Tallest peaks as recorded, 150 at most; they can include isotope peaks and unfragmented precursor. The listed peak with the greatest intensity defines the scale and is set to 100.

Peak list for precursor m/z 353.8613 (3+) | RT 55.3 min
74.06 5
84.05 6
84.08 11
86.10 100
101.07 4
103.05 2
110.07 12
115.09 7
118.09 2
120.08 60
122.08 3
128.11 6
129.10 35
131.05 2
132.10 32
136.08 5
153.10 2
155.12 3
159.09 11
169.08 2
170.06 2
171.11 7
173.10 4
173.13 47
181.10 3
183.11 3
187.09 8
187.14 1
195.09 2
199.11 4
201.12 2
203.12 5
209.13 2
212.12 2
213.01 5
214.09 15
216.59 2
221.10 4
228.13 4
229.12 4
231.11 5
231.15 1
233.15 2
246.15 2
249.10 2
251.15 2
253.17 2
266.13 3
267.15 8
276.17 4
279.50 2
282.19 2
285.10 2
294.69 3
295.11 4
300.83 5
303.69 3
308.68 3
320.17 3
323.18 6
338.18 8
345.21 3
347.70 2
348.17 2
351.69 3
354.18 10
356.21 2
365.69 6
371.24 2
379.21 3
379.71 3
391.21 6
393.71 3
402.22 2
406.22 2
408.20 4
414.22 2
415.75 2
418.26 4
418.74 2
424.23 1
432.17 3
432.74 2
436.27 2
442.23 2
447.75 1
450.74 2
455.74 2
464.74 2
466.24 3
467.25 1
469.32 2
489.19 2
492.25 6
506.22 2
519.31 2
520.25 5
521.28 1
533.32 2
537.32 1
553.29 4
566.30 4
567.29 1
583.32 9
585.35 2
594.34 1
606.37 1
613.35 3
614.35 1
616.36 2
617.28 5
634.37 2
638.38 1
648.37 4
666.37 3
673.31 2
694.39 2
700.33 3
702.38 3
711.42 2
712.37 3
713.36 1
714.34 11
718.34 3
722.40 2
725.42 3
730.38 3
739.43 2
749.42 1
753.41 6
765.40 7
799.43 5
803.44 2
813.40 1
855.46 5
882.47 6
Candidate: FM[+15.9949]HGKIPTL
Confidence: 0.99
Modified residues: oxidation on M2
Calculated mass: 1058.5583 Da
Error: +3.6 ppm
Explained intensity: 38%
Protein: Pre-mRNA-processing-splicing factor 8 (PRPF8, Q6P2Q9)
Organism: Homo sapiens
Measured neutral mass: 1058.562 Da
Order not shown by the fragments: F1-M2, K5-I6
Matched peaks:
86.10: imm L/I
120.08: imm F
132.10: y1
110.07: imm H
84.08: imm K-17
323.18: int(HGK)
365.69: b6^2
74.06: imm T
231.11: b2-64
553.29: b5-64
295.11: b2
712.37: b6-18
666.37: b6-64
702.38: a6
432.17: b3
730.38: b6
233.15: y2
489.19: b4
436.27: int(HGKI)
414.22: b7^2
464.74: b8^2
455.74: b8-18^2
216.59: b3^2
447.75: y8-18^2

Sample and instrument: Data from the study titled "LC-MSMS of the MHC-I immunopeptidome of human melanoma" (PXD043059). The sample material stems from Homo sapiens. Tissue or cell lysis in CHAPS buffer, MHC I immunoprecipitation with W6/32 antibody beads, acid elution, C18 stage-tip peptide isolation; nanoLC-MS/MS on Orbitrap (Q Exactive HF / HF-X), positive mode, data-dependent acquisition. The sample: extract: MHC class I immunoprecipitated peptides. No enzymatic digestion preceded the measurement of these peptides.